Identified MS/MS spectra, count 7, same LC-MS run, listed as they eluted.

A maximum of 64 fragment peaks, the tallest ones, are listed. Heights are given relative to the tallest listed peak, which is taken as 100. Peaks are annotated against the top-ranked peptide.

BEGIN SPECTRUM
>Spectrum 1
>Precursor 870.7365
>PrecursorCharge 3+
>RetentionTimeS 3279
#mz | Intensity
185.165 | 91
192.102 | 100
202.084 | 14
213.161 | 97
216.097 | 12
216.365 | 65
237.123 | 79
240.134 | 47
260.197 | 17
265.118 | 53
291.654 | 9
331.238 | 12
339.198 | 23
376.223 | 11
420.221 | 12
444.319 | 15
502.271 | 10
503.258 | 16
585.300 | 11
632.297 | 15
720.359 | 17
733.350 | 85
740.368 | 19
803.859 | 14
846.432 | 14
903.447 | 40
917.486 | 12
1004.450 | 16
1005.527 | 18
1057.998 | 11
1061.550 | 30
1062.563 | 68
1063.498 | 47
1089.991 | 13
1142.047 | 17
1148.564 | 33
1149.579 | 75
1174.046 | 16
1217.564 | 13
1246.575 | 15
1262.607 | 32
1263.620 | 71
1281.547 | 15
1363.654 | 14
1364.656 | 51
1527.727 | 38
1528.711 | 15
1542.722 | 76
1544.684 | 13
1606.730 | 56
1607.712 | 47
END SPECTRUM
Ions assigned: {"y(6)": 733.350, "a(2)": 237.123, "y(14)-CH4SO": 1542.722, "y(14)": 1606.730, "b(2)": 265.118, "int PAA": 240.134, "y(9)": 1063.498, "y(8)": 903.447, "y(4)": 503.258, "y(17)^2": 1004.450, "b(21)-H2O^2": 1174.046, "y(5)": 632.297, "y(11)": 1281.547, "y(7)": 846.432, "y(14)^2": 803.859, "y(11)-CH4SO": 1217.564, "b(6)-H2O": 585.300}
Proposed peptide: YTPAAVYTHPEVAM[Oxidation]C[Carbamidomethyl]GITEEQAR (confidence 90%)

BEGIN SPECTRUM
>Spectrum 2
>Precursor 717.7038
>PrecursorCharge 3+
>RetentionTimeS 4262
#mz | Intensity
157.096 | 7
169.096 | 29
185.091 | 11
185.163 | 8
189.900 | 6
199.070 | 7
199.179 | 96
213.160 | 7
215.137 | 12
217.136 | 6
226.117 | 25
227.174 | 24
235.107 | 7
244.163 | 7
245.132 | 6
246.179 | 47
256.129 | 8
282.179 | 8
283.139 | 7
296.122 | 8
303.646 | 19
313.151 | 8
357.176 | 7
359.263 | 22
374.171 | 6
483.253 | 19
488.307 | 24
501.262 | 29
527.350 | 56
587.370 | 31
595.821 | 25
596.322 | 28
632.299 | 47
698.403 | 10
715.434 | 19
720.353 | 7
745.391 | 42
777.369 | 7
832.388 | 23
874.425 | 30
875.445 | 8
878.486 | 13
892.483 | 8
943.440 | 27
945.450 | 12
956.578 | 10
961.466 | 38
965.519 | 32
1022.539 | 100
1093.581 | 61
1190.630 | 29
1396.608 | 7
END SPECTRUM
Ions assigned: {"y(9)": 1022.539, "y(10)": 1093.581, "y(2)": 246.179, "b(6)": 632.299, "b(7)": 745.391, "b(9)": 961.466, "y(8)": 965.519, "y(5)": 587.370, "b(8)": 874.425, "b(5)": 501.262, "int PA": 169.096, "y(11)": 1190.630, "y(11)^2 isotope": 596.322, "b(9)-H2O": 943.440, "int PAG": 226.117, "y(11)^2": 595.821, "y(4)": 488.307, "b(16)^2": 832.388, "y(3)": 359.263, "y(6)": 715.434, "b(5)-H2O": 483.253, "y(7)": 878.486, "int SP": 185.091, "y(6)-NH3": 698.403, "int IV-CO": 185.163, "y(16)^2": 875.445, "int SPA": 256.129, "int QVE": 357.176, "int SP-CO": 157.096, "int IV": 213.160, "int MI-CO": 217.136, "int MIE": 374.171, "int MI": 245.132}
Proposed peptide: TGDKVMIESPAGSYQVEIVK (confidence 99%)

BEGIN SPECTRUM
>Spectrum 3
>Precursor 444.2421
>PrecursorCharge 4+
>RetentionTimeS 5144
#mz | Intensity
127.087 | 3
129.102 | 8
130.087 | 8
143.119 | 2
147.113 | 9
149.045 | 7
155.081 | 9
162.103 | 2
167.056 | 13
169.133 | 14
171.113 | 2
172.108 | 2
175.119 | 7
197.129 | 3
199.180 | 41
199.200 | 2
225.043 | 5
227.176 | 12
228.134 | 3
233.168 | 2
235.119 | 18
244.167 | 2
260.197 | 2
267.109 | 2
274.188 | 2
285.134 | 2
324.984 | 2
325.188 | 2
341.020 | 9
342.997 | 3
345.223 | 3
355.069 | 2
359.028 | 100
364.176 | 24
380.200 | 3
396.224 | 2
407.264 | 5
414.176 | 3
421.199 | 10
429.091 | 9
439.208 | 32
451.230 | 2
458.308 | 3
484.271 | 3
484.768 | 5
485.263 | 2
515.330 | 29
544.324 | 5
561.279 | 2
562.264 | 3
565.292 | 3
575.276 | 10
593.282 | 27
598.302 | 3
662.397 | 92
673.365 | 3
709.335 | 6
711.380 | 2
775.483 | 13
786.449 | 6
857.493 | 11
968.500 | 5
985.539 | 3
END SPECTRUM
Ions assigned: {"b(4)": 439.208, "b(6)": 593.282, "b(3)-H2O": 364.176, "b(2)": 235.119, "y(7)": 857.493, "b(6)-H2O": 575.276, "b(4)-H2O": 421.199, "y(1)": 147.113, "y(1)-NH3": 130.087, "y(1)-H2O": 129.102, "y(6)": 786.449, "y(8)-NH3^2": 484.768, "y(3)": 407.264, "y(4)": 544.324, "y(8)-H2O^2": 484.271, "y(5)": 673.365, "y(8)": 985.539, "int EHF": 414.176, "int PVQ": 325.188, "y(2)": 260.197, "int ALEH": 451.230, "int PVQA": 396.224}
Proposed peptide: HPFGPGPVQALEHFLK (confidence 99%)

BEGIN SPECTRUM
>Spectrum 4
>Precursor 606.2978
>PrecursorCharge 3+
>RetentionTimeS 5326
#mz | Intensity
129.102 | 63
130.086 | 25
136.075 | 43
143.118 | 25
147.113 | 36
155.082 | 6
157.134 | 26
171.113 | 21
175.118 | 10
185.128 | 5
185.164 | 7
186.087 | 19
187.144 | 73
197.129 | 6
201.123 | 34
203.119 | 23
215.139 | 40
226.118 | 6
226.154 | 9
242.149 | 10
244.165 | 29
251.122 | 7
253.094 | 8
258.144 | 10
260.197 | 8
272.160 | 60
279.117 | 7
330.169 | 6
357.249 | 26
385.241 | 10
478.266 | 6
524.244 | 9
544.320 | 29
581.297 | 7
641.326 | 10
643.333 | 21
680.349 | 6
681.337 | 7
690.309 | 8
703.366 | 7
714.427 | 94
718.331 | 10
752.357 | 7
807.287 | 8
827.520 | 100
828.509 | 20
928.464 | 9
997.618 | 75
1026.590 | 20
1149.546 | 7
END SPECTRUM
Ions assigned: {"y(1)-H2O": 129.102, "y(1)": 147.113, "a(2)": 201.123, "y(1)-NH3": 130.086, "y(8)": 928.464, "y(2)": 260.197, "b(7)": 752.357, "y(6)": 680.349, "y(4)": 478.266}
Proposed peptide: DLHDTLGHTFAMMSLK (confidence 90%)

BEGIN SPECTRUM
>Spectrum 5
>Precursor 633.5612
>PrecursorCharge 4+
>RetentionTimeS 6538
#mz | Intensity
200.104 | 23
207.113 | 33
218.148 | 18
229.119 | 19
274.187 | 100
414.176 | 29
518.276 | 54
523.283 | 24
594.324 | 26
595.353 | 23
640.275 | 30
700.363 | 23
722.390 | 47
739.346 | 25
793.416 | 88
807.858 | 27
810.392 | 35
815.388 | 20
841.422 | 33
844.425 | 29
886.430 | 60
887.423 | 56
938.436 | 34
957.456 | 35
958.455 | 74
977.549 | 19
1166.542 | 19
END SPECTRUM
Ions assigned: {"y(8)": 793.416, "y(7)": 722.390, "b(8)": 938.436, "b(5)": 640.275, "b(3)": 414.176, "y(6)": 594.324, "b(6)": 739.346, "y(5)": 523.283, "int GAA": 200.104, "b(10)": 1166.542, "y(10)": 977.549, "y(2)": 218.148}
Proposed peptide: EHFPEVQAVEMEGAAIAQAAYAAK (confidence 90%)

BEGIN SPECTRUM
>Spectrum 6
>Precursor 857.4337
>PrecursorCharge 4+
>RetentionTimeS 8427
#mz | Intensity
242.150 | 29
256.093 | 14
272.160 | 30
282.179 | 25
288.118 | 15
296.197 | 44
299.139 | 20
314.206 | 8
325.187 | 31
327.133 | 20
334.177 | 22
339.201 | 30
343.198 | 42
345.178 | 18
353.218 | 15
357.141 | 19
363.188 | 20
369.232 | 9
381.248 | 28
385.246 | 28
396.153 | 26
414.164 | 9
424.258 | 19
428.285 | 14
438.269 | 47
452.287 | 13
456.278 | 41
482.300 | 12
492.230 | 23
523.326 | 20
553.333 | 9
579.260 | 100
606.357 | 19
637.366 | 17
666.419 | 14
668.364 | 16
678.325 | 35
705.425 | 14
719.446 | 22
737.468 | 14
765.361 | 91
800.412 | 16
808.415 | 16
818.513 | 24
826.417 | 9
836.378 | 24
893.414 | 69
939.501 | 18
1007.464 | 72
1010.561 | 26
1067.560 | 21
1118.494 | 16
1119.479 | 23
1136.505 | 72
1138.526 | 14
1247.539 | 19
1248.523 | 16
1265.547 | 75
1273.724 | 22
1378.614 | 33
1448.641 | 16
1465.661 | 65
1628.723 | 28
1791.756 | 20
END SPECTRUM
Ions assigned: {"y(5)": 579.260, "y(7)": 765.361, "y(12)": 1265.547, "y(10)": 1007.464, "y(11)": 1136.505, "y(9)": 893.414, "y(14)": 1465.661, "b(5)-H2O": 438.269, "b(3)-H2O": 296.197, "int TVAA": 343.198, "b(5)": 456.278, "y(6)": 678.325, "y(13)": 1378.614, "int TVA": 272.160, "int VAAP": 339.201, "int VAA": 242.150, "int PIAV": 381.248, "b(4)": 385.246, "y(15)": 1628.723, "int YYS-H2O": 396.153, "int API": 282.179, "b(9)-H2O": 818.513, "y(11)-NH3": 1119.479, "y(4)": 492.230, "b(8)-H2O": 719.446, "int GIY": 334.177, "int YY": 327.133, "int YY-CO": 299.139, "y(16)": 1791.756, "y(3)": 363.188, "y(12)-H2O": 1247.539, "y(3)-H2O": 345.178, "y(11)-H2O": 1118.494, "y(12)-NH3": 1248.523, "y(14)-NH3": 1448.641, "int AAPI": 353.218, "int TGE": 288.118, "b(8)": 737.468, "b(7)": 666.419, "a(5)": 428.285, "b(6)": 553.333, "int YYS": 414.164, "b(3)": 314.206}
Proposed peptide: ITVAAPIAVTGESALAGIYYSLEENGASVSEESK (confidence 99%)

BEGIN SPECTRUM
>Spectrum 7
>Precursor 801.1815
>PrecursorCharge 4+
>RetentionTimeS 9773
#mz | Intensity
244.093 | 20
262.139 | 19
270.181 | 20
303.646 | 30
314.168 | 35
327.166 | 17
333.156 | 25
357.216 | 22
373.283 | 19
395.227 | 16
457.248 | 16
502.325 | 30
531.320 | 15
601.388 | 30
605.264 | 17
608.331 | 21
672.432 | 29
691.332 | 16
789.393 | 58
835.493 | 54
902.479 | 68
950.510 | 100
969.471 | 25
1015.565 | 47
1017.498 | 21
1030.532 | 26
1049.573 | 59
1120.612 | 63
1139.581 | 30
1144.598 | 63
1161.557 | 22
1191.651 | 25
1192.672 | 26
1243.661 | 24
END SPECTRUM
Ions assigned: {"y(8)": 950.510, "y(10)": 1120.612, "y(9)": 1049.573, "y(7)": 835.493, "y(4)": 502.325, "y(5)": 601.388, "y(6)": 672.432, "y(11)": 1191.651, "b(4)": 357.216, "b(10)": 1017.498, "b(3)": 270.181, "int GGE": 244.093, "y(3)": 373.283, "int PTQ": 327.166}
Proposed peptide: GIVSPANYNTPTQIVIGGEVAAVDYAVELLK (confidence 90%)
Probably co-isolated: DVVLLDVTPLSLGIETMGGVFTK/3 at m/z 802.11, with b(3) 314.168, y(3) 395.227, y(9) 969.471, y(11) 1139.581

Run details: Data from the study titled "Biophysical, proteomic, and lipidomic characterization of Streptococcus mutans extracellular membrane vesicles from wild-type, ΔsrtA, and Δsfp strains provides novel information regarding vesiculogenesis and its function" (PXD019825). Source species: Streptococcus mutans serotype C. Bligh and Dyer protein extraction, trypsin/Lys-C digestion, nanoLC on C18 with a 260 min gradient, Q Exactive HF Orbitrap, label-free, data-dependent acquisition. Experimental condition: material: cytoplasmic membrane; medium: Terleckyj defined medium; genotype: srtA deletion. Enzyme used for proteolysis: trypsin. Recorded on Q Exactive HF.